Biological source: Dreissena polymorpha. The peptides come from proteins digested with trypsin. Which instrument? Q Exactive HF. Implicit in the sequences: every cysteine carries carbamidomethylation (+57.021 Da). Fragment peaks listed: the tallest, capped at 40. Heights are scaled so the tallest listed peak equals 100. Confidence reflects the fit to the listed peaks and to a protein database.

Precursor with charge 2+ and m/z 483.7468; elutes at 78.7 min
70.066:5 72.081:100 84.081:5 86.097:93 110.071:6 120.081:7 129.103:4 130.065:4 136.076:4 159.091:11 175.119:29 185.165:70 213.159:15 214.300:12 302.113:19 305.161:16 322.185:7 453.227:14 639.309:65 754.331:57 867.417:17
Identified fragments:
m/z 175.12: y1
m/z 322.19: y2
m/z 453.23: y3
m/z 639.31: y4
m/z 754.33: y5
m/z 867.42: y6
m/z 213.16: b2
m/z 305.16: y2-NH3
m/z 185.17: a2
m/z 302.11: DW internal
m/z 72.08: imm V
m/z 86.10: imm L/I
m/z 120.08: imm F
m/z 159.09: imm W
Candidate: VLDWMFR (0.99)
PTMs: none; Theoretical neutral mass: 965.4793 Da; Precursor error: -0.3 ppm; Cleavages seen: 6 of 6; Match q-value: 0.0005; Observed mass: 965.479 Da